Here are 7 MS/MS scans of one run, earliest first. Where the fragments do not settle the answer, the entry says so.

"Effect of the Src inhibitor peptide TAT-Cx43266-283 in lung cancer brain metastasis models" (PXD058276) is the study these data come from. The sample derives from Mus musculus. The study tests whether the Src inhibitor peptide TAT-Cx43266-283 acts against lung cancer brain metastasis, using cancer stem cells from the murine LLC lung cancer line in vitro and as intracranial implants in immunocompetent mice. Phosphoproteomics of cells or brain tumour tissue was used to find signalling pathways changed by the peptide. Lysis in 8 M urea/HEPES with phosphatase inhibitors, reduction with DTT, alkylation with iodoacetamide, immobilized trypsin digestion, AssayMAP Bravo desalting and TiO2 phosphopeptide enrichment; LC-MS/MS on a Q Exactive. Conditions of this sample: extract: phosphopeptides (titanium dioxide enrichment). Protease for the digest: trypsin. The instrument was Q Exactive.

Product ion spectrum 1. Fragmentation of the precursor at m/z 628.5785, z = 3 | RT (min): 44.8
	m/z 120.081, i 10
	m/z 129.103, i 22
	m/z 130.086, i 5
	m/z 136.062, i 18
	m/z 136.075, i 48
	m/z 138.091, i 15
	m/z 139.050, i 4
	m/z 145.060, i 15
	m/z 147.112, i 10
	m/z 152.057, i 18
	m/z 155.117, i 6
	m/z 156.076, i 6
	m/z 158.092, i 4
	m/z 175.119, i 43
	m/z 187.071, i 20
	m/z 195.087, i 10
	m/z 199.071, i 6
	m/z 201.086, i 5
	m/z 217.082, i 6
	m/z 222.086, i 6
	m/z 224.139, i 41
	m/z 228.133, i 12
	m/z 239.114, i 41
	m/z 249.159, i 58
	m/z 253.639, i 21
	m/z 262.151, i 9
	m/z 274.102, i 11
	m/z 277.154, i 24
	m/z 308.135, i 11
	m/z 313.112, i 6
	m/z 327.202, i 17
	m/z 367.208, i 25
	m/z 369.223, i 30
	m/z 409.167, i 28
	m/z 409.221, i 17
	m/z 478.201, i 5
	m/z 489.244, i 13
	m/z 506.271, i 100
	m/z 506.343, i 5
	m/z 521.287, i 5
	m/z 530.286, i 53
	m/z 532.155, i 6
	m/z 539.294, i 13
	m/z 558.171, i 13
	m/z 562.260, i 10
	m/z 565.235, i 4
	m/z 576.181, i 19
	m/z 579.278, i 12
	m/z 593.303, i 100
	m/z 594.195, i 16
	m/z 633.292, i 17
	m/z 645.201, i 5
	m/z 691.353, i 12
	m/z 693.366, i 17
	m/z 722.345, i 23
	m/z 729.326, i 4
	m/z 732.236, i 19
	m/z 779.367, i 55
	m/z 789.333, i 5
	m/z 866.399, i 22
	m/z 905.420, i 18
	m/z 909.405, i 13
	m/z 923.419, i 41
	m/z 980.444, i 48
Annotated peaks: [(175.12, "y1 +R"), (262.15, "y2 +S"), (409.22, "y3 +F"), (506.27, "y4 +P"), (253.64, "y4²⁺"), (593.30, "y5 +S"), (722.35, "y6 +E"), (779.37, "y7 +G"), (866.40, "y8 +S"), (923.42, "y9 +G"), (239.11, "b2 +TH"), (594.20, "b5 +S[+79.9663]TS"), (158.09, "y1-NH3"), (489.24, "y4-NH3"), (308.14, "b3-H3PO4"), (576.18, "b5-H2O"), (145.06, "int(GS)"), (187.07, "int(GE)"), (199.07, "int(ES-H2O)"), (217.08, "int(ES)"), (274.10, "int(SGE)"), (120.08, "immonium F")]
ID: THS[+79.9663]TSSS[+79.9663]IGSGESPFSR, probability 30%; else THS[+79.9663]TS[+79.9663]SSIGSGESPFSR, probability 20%; else THS[+79.9663]TSS[+79.9663]SIGSGESPFSR, probability 20%; else THS[+79.9663]T[+79.9663]SSSIGSGESPFSR, probability 10%
Likely co-fragmented peptide: YLAEFATGNDR, 2+, precursor 628.80. Ions: b2 277.15, y5 562.26, y6 633.29, y8 909.41, y9 980.44

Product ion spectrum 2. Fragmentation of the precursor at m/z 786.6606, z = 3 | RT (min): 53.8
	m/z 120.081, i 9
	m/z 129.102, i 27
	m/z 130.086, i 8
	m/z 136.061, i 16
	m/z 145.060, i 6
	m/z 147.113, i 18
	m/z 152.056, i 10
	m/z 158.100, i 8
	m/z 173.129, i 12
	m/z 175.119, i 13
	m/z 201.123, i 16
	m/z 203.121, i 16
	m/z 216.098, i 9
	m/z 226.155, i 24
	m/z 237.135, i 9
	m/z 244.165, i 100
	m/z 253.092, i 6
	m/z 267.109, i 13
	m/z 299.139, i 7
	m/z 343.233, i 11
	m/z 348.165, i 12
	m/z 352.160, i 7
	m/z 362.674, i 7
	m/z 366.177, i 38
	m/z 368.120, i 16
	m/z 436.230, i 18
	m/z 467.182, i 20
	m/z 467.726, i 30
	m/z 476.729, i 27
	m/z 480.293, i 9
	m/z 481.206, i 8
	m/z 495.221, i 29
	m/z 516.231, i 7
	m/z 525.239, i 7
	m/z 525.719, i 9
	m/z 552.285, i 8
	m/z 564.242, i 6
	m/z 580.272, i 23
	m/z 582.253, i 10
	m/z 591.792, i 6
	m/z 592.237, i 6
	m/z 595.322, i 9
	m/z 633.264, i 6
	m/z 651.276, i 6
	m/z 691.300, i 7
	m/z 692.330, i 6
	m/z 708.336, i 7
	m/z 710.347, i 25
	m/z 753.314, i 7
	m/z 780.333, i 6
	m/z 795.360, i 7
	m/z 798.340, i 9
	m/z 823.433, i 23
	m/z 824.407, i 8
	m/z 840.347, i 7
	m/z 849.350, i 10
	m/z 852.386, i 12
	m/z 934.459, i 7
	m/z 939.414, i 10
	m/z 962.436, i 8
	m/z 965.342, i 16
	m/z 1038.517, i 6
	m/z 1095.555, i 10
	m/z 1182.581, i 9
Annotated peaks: [(147.11, "y1 +K"), (244.17, "y2 +P"), (343.23, "y3 +V"), (480.29, "y4 +H"), (595.32, "y5 +D"), (710.35, "y6 +D"), (823.43, "y7 +I"), (1038.52, "y9 +SQ"), (1095.56, "y10 +G"), (1182.58, "y11 +S"), (591.79, "y11²⁺"), (366.18, "b3 +DLH"), (495.22, "b4 +E"), (582.25, "b5 +S"), (129.10, "y1-H2O"), (130.09, "y1-NH3"), (226.16, "y2-H2O"), (692.33, "y6-H2O"), (934.46, "y8-NH3"), (348.17, "b3-H2O"), (564.24, "b5-H2O"), (651.28, "b6-H3PO4"), (798.34, "b7-H3PO4"), (965.34, "b8-H3PO4"), (201.12, "a2"), (145.06, "int(SG)"), (216.10, "int(SQ)"), (237.14, "int(HV)"), (253.09, "int(DH)"), (267.11, "int(HE)"), (352.16, "int(DHV)"), (368.12, "int(S[+79.9663]LS)"), (481.21, "int(IDDH)"), (120.08, "immonium F")]
ID: DLHESS[+79.9663]FS[+79.9663]LSGSQIDDHVPK, probability 95%
Protein: Dihydropyrimidinase-related protein 5 (Dpysl5, Q9EQF6)
Organism: Mus musculus

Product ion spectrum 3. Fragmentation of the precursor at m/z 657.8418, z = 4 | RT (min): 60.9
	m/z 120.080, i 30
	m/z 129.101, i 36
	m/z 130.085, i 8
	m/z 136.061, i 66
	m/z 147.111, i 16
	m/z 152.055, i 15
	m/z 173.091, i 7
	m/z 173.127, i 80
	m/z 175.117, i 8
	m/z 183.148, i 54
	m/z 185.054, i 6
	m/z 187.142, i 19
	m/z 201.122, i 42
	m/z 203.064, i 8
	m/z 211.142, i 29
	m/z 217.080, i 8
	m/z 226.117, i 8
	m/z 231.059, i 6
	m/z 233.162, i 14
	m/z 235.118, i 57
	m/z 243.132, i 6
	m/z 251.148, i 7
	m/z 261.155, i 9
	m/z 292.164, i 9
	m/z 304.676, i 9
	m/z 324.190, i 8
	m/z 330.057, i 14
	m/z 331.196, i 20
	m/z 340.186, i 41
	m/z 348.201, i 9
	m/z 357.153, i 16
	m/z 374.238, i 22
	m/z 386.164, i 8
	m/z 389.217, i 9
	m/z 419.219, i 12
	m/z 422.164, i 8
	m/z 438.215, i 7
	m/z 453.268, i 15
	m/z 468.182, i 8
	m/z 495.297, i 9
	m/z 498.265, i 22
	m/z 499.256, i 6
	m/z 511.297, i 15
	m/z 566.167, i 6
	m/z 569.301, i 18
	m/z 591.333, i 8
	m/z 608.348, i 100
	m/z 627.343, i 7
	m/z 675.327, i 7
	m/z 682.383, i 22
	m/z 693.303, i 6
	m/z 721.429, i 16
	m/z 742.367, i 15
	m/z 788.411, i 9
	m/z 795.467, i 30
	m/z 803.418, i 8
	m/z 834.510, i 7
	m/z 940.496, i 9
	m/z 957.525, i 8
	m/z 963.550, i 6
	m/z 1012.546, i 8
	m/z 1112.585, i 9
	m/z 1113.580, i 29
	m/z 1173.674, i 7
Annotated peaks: [(147.11, "y1 +K"), (261.16, "y2 +N"), (374.24, "y3 +I"), (511.30, "y4 +H"), (608.35, "y5 +P"), (304.68, "y5²⁺"), (721.43, "y6 +I"), (834.51, "y7 +L"), (963.55, "y8 +E"), (1173.67, "y10 +PI"), (940.50, "y16²⁺"), (627.34, "y16³⁺"), (129.10, "y1-H2O"), (130.09, "y1-NH3"), (340.19, "int(PIE)"), (348.20, "int(IPH)"), (453.27, "int(IPIE)"), (120.08, "immonium F")]
ID: QGSFTIDKPS[+79.9663]SNIPIELIPHINK, probability 40%; else QGSFTIDKPSS[+79.9663]NIPIELIPHINK, probability 35%; else QGS[+79.9663]FTIDKPSSNIPIELIPHINK, probability 10%; else QGSFT[+79.9663]IDKPSSNIPIELIPHINK, probability 5%
Protein: Centrosomal protein of 170 kDa (Cep170, Q6A065)
Organism: Mus musculus

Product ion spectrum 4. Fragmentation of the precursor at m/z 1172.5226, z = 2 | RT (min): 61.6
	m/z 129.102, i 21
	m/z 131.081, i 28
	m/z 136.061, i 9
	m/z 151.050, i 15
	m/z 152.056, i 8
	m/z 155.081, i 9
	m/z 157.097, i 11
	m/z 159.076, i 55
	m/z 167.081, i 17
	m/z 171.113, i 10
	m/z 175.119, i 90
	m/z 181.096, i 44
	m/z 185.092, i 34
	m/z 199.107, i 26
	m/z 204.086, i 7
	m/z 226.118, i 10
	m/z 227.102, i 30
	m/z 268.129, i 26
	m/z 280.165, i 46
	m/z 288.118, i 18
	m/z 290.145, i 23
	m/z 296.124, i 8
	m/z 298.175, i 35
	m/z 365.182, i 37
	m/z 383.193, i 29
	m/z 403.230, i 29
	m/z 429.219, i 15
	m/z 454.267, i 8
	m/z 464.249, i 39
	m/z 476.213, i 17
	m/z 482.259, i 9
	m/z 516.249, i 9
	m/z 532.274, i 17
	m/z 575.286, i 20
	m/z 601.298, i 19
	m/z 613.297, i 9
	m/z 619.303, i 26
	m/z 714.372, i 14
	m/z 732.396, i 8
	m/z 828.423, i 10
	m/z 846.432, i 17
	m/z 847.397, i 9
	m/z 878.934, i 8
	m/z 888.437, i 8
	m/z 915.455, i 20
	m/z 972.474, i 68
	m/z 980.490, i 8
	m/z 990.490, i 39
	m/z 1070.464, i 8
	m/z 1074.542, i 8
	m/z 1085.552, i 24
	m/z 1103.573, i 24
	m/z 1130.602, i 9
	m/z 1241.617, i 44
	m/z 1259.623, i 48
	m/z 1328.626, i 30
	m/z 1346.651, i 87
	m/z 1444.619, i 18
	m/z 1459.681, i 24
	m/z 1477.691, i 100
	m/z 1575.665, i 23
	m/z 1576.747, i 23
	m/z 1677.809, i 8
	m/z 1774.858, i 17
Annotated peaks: [(175.12, "y1 +R"), (290.15, "y2 +D"), (403.23, "y3 +L"), (532.27, "y4 +E"), (619.30, "y5 +S"), (732.40, "y6 +L"), (846.43, "y7 +N"), (1070.46, "y9 +GS[+79.9663]"), (1444.62, "y13"), (1575.67, "y14 +M"), (159.08, "b2 +SA"), (288.12, "b3 +E"), (601.30, "y5-H2O"), (714.37, "y6-H2O"), (828.42, "y7-H2O"), (915.46, "y8-H3PO4"), (972.47, "y9-H3PO4"), (1085.55, "y10-H3PO4"), (1259.62, "y12-H3PO4"), (1346.65, "y13-H3PO4"), (1477.69, "y14-H3PO4"), (1576.75, "y15-H3PO4"), (1677.81, "y16-H3PO4"), (1774.86, "y17-H3PO4"), (131.08, "a2"), (157.10, "int(PS-CO)"), (167.08, "int(PS-H2O)"), (171.11, "int(LG)"), (181.10, "int(PT-H2O)"), (185.09, "int(PS)"), (199.11, "int(PT)"), (227.10, "int(EP)"), (280.17, "int(PTV-H2O)"), (298.18, "int(PTV)"), (383.19, "int(PSPT)"), (429.22, "int(PTVM)"), (482.26, "int(PSPTV)"), (516.25, "int(PTVMS)"), (613.30, "int(PSPTVM)")]
ID: SAEPSPTVMSSSLGS[+79.9663]NLSELDR, probability 70%; else SAEPSPTVMSSS[+79.9663]LGSNLSELDR, probability 20%; else SAEPSPTVMSS[+79.9663]SLGSNLSELDR, probability 5%
Protein: Paxillin (Pxn, Q8VI36)
Organism: Mus musculus

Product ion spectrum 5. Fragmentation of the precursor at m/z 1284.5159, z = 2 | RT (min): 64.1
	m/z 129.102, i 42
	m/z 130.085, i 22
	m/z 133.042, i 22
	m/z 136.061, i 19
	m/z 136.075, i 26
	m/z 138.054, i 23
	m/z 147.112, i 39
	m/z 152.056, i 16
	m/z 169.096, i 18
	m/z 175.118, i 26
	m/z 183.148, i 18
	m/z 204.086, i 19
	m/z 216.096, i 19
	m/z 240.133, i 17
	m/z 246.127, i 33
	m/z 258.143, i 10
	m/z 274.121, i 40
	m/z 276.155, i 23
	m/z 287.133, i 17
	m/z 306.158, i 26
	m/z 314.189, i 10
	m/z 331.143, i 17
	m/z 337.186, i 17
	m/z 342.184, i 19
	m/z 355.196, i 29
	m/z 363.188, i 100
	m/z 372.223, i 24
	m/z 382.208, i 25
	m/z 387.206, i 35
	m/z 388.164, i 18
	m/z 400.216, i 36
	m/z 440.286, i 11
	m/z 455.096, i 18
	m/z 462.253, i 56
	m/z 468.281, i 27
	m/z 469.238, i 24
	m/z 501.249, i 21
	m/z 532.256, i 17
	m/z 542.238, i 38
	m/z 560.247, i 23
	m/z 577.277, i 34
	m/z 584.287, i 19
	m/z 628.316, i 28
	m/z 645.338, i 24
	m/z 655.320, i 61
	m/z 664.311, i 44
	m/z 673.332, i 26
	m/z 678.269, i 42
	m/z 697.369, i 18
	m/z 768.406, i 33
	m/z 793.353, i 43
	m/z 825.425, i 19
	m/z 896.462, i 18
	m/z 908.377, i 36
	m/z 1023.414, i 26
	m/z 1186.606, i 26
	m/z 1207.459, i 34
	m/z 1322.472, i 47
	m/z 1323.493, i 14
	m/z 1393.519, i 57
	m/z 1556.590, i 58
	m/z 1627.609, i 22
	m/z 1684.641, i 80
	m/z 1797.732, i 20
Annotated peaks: [(147.11, "y1 +K"), (276.16, "y2 +E"), (363.19, "y3 +S"), (462.25, "y4 +V"), (577.28, "y5 +D"), (664.31, "y6 +S"), (793.35, "y7 +E"), (908.38, "y8 +D"), (1023.41, "y9 +D"), (287.13, "b4"), (400.22, "b5 +L"), (560.25, "b6 +C[+57.0215]"), (673.33, "b7 +L"), (129.10, "y1-H2O"), (130.09, "y1-NH3"), (258.14, "y2-H2O"), (1207.46, "y11-H3PO4"), (1322.47, "y12-H3PO4"), (1393.52, "y13-H3PO4"), (1556.59, "y14-H3PO4"), (1627.61, "y15-H3PO4"), (1684.64, "y16-H3PO4"), (1797.73, "y17-H3PO4"), (382.21, "b5-H2O"), (542.24, "b6-H2O"), (655.32, "b7-H2O"), (768.41, "b8-H2O"), (825.43, "b9-H2O"), (896.46, "b10-H2O"), (372.22, "a5"), (532.26, "a6"), (645.34, "a7"), (216.10, "int(TGG)"), (246.13, "int(LC[+57.0215]-CO)"), (274.12, "int(LC[+57.0215])"), (331.14, "int(GLC[+57.0215])"), (387.21, "int(LC[+57.0215]L)"), (388.16, "int(GGLC[+57.0215])"), (133.04, "immonium C(cam)"), (136.08, "immonium Y")]
ID: ATGGLC[+57.0215]LLGAYADS[+79.9663]DDDESDVSEK, probability 99%
Protein: Formin-binding protein 4 (Fnbp4, Q6ZQ03)
Organism: Mus musculus

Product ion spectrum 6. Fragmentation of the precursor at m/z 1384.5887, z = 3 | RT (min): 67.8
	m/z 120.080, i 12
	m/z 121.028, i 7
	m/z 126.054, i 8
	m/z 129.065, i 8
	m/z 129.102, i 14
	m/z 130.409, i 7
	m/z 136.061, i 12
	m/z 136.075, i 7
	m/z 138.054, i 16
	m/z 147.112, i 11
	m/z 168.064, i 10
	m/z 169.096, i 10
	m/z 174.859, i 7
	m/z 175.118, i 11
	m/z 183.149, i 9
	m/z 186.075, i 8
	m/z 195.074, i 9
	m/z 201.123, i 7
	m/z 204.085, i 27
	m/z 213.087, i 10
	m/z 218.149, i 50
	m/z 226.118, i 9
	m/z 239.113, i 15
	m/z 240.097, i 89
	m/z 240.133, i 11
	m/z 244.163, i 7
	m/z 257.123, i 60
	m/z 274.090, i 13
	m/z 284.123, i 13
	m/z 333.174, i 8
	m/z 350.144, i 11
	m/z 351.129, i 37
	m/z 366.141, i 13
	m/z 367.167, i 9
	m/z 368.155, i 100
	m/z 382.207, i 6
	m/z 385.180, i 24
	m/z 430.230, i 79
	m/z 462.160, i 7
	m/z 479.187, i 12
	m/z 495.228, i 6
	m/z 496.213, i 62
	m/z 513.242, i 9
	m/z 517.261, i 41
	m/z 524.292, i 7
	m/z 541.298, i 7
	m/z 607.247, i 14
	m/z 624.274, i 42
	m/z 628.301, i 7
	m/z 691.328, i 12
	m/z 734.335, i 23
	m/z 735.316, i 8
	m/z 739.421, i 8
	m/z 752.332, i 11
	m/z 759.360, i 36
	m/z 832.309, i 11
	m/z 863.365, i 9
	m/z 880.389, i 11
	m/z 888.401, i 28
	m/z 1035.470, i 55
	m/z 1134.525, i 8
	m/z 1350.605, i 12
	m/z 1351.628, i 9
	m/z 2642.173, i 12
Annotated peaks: [(147.11, "y1 +K"), (218.15, "y2 +A"), (333.17, "y3 +D"), (430.23, "y4 +P"), (517.26, "y5 +S"), (759.36, "y7 +NQ"), (888.40, "y8 +E"), (1035.47, "y9 +F"), (1134.53, "y10 +V"), (1350.61, "y12 +SE"), (240.10, "b2 +[-17.0265]-QQ"), (368.16, "b3 +Q"), (496.21, "b4 +Q"), (624.27, "b5 +Q"), (752.33, "b6 +Q"), (880.39, "b7 +Q"), (129.10, "y1-H2O"), (201.12, "y2-NH3"), (350.14, "b3-H2O"), (351.13, "b3-NH3"), (479.19, "b4-NH3"), (607.25, "b5-NH3"), (863.37, "b7-NH3"), (213.09, "int(PD)"), (257.12, "int(QQ)"), (284.12, "int(PDA)"), (385.18, "int(QQQ)"), (513.24, "int(QQQQ)"), (120.08, "immonium F")]
ID: [-17.0265]-QQQQQQQQQQQEQQHSS[+79.9663]FEDELSEVFENQSPDAK, probability 45%; else [-17.0265]-QQQQQQQQQQQEQQHS[+79.9663]SFEDELSEVFENQSPDAK, probability 40%
Protein: Chromogranin-A (Chga, P26339)
Organism: Mus musculus

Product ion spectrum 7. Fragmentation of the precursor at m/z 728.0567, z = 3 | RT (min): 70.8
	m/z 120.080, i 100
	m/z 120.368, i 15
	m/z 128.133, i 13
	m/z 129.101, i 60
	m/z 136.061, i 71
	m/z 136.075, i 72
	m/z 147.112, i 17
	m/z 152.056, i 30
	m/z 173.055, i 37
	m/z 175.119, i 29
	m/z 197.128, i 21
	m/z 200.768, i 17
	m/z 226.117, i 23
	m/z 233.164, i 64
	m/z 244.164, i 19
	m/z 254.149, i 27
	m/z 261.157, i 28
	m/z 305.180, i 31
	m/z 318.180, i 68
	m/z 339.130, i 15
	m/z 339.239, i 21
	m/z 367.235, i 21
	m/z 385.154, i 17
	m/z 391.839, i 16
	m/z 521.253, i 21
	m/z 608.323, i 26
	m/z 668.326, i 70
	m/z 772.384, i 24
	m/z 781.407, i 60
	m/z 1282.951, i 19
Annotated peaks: [(147.11, "y1 +K"), (305.18, "y3 +SA"), (521.25, "y5 +SE"), (668.33, "y6 +F"), (781.41, "y7 +L"), (261.16, "b2 +IF"), (318.18, "b3 +G"), (129.10, "y1-H2O"), (233.16, "a2"), (197.13, "int(PV)"), (254.15, "int(PVG)"), (367.24, "int(PVGI)"), (120.08, "immonium F"), (136.08, "immonium Y")]
ID: IFGYPVGIIGNNGVLFSESAK, probability 90%
Protein: Methylcrotonoyl-CoA carboxylase beta chain, mitochondrial (Mccc2, Q3ULD5)
Organism: Mus musculus